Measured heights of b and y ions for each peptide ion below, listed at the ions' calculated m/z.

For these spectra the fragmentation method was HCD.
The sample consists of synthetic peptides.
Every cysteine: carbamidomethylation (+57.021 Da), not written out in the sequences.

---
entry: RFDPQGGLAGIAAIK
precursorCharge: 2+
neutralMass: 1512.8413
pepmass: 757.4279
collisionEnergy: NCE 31
data:
  147.113: 52  # y1
  260.197: 39  # y2
  331.234: 19  # y3
  402.271: 21  # y4
  419.204: 100  # b3
  436.225: 6  # b8++
  471.743: 9  # b9++
  500.254: 37  # b10++
  515.355: 4  # y5
  556.796: 45  # b11++
  572.377: 9  # y6
  592.315: 38  # b12++
  627.833: 10  # b13++
  684.375: 5  # b14++
  701.337: 5  # b6
  758.358: 8  # b7
  871.442: 10  # b8
  942.479: 11  # b9
  999.501: 44  # b10
  1095.652: 43  # y12
  1112.585: 19  # b11
  1183.622: 16  # b12
  1254.659: 50  # b13
  1367.743: 14  # b14

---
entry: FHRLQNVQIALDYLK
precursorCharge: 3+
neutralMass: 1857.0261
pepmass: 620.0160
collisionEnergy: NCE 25
data:
  147.113: 7  # y1
  260.197: 2  # y2
  285.135: 11  # b2
  341.693: 8  # b5++
  398.714: 33  # b6++
  418.250: 2  # y7++
  423.260: 11  # y3
  448.248: 71  # b7++
  482.279: 2  # y8++
  512.278: 100  # b8++
  531.813: 1  # y9++
  538.287: 9  # y4
  554.320: 2  # b4
  568.820: 34  # b9++
  604.338: 21  # b10++
  651.371: 15  # y5
  660.880: 4  # b11++
  682.378: 6  # b5
  718.394: 16  # b12++
  722.408: 54  # y6
  787.457: 26  # y13++
  796.421: 14  # b6
  799.926: 10  # b13++
  835.492: 60  # y7
  855.986: 5  # y14++
  856.468: 9  # b14++
  895.490: 18  # b7
  963.551: 45  # y8
  1023.548: 10  # b8
  1062.619: 4  # y9
  1176.662: 3  # y10

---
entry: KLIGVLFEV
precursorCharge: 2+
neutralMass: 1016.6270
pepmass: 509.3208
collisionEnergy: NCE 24
data:
  118.086: 47  # y1
  242.186: 5  # b2
  247.129: 27  # y2
  312.726: 1  # b6++
  355.270: 19  # b3
  386.260: 7  # b7++
  394.197: 14  # y3
  412.292: 2  # b4
  450.781: 12  # b8++
  507.281: 22  # y4
  511.360: 62  # b5
  624.444: 55  # b6
  663.371: 5  # y6
  771.513: 73  # b7
  776.455: 4  # y7
  900.555: 100  # b8

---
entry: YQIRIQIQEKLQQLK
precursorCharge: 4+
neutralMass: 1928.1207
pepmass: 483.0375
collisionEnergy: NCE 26
data:
  147.113: 5  # y1
  260.197: 1  # y2
  281.161: 1  # b4++
  292.129: 12  # b2
  315.203: 1  # y5++
  379.250: 1  # y6++
  388.255: 1  # y3
  401.732: 2  # b6++
  405.213: 1  # b3
  419.250: 1  # y10+++
  443.771: 1  # y7++
  458.274: 1  # b7++
  507.801: 2  # y8++
  508.979: 9  # y12+++
  516.314: 2  # y4
  546.674: 100  # y13+++
  561.314: 2  # b4
  564.343: 3  # y9++
  586.825: 1  # b9++
  589.360: 51  # y14+++
  628.372: 1  # y10++
  674.398: 1  # b5
  684.914: 1  # y11++
  757.493: 1  # y6
  802.457: 1  # b6
  835.473: 1  # b13++
  886.536: 1  # y7

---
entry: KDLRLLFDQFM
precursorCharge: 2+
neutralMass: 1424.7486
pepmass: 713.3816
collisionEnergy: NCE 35
data:
  150.058: 74  # y1
  244.129: 14  # b2
  297.127: 100  # y2
  313.703: 1  # b5++
  357.213: 4  # b3
  370.245: 8  # b6++
  425.185: 5  # y3
  443.779: 13  # b7++
  501.293: 77  # b8++
  513.314: 15  # b4
  540.212: 2  # y4
  565.322: 77  # b9++
  626.398: 9  # b5
  638.856: 23  # b10++
  687.281: 1  # y5
  739.482: 28  # b6
  886.551: 33  # b7
  1001.578: 63  # b8
  1069.550: 2  # y8
  1129.636: 48  # b9
  1182.634: 6  # y9
  1276.705: 3  # b10
  1297.661: 3  # y10

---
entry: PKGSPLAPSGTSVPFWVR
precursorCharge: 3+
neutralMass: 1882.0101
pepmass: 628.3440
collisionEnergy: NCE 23
data:
  175.119: 4  # y1
  226.155: 3  # b2
  274.187: 1  # y2
  326.195: 3  # b7++
  352.698: 45  # y5++
  370.208: 2  # b4
  374.721: 3  # b8++
  402.232: 4  # y6++
  418.237: 4  # b9++
  446.748: 3  # b10++
  460.267: 2  # y3
  496.272: 1  # y8++
  497.272: 9  # b11++
  524.782: 1  # y9++
  540.788: 19  # b12++
  580.345: 4  # b6
  590.322: 39  # b13++
  616.825: 53  # y11++
  651.382: 39  # b7
  704.388: 100  # y5
  803.456: 10  # y6
  805.422: 3  # b16++
  829.438: 4  # y16++
  835.467: 3  # b9
  890.488: 8  # y7
  892.489: 3  # b10
  893.486: 3  # y17++
  991.536: 3  # y8
  993.536: 2  # b11
  1048.557: 3  # y9
  1080.568: 3  # b12
  1135.589: 2  # y10
  1179.637: 8  # b13
  1232.642: 2  # y11

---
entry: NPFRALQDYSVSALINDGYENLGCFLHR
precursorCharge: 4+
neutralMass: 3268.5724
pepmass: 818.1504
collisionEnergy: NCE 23
data:
  175.119: 10  # y1
  414.230: 8  # b7++
  471.743: 17  # b8++
  515.273: 4  # b4
  553.275: 18  # b9++
  596.791: 40  # b10++
  607.630: 4  # y15+++
  631.309: 3  # y16+++
  646.325: 12  # b11++
  660.320: 4  # y17+++
  683.322: 11  # y11++
  689.841: 25  # b12++
  693.342: 5  # y18+++
  699.394: 7  # b6
  725.360: 16  # b13++
  740.836: 11  # y12++
  781.902: 22  # b14++
  789.382: 13  # y6
  797.857: 61  # y13++
  827.452: 11  # b7
  838.444: 6  # b15++
  854.399: 99  # y14++
  902.466: 6  # y7
  910.941: 66  # y15++
  942.479: 20  # b8
  946.460: 42  # y16++
  989.976: 100  # y17++
  1039.510: 26  # y18++
  1083.026: 21  # y19++
  1105.542: 7  # b9
  1192.575: 13  # b10
  1291.643: 7  # b11

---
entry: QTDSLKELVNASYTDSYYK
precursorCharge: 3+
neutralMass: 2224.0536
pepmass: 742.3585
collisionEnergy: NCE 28
data:
  147.113: 27  # y1
  310.176: 18  # y2
  458.243: 12  # b8++
  560.271: 23  # y4
  600.317: 15  # b11++
  675.298: 27  # y5
  776.346: 66  # y6
  897.451: 12  # y15++
  915.478: 12  # b8
  939.409: 60  # y7
  940.967: 12  # y16++
  998.481: 38  # y17++
  1014.547: 21  # b9
  1026.442: 100  # y8
  1097.479: 29  # y9
  1211.521: 49  # y10
  1423.674: 13  # y12